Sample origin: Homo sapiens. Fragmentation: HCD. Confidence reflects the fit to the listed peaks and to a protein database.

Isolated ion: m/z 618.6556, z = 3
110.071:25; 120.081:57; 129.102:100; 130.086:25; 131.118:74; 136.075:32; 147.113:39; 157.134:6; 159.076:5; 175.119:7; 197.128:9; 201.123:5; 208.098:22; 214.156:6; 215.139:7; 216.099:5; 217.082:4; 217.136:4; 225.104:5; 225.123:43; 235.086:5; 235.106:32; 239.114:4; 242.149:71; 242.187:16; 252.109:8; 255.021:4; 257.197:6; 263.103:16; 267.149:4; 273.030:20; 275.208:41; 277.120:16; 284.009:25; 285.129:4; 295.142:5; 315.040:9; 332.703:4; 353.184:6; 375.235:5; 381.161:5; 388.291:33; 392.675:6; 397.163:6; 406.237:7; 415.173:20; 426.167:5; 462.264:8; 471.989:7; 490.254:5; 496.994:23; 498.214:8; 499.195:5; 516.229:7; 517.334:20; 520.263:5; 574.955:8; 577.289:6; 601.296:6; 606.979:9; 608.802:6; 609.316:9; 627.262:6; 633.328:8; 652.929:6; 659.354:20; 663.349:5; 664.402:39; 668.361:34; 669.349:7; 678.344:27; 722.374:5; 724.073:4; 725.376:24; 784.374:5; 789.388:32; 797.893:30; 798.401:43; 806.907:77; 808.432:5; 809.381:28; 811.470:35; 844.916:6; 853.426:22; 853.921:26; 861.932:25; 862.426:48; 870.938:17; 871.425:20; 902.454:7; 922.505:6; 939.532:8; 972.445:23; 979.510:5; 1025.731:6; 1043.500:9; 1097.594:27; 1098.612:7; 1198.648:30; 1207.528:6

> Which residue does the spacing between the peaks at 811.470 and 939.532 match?
Measured gap 128.062 versus residue mass 128.059: a match to glutamine (Q).

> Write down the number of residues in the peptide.
Residue count: 15.

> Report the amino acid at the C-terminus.
Lysine, i.e. K.

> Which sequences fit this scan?
#1 LQYNHTGTQFFEIKK	99%

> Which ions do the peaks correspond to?
y1 (147.113); y2 (275.208); y3 (388.291); y4 (517.334); y5 (664.402); y5++ (332.703); y6 (811.470); y6++ (406.237); y7 (939.532); y9 (1097.594); y10 (1198.648); y11++ (668.361); y12++ (725.376); y13++ (806.907); y14++ (870.938); b2 (242.149); y1-H2O (129.102); y1-NH3 (130.086); y2-H2O (257.197); y7-NH3 (922.505); y11-H2O++ (659.354); y13-NH3++ (798.401); y14-H2O++ (861.932); y14-NH3++ (862.426); b2-NH3 (225.123); a2 (214.156); TG internal (159.076); HT internal (239.114); IK internal (242.187); NH internal (252.109); FF-CO internal (267.149); FE internal (277.120); FF internal (295.142); YNH internal (415.173); immonium H (110.071); immonium F (120.081); immonium Y (136.075)

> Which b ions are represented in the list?
b2.

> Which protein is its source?
Tubulinyl-Tyr carboxypeptidase 1 (VASH1, Q7L8A9), residues 132 to 146.

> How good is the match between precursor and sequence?
From the calculated m/z, 618.6563, an error of -1.2 ppm follows.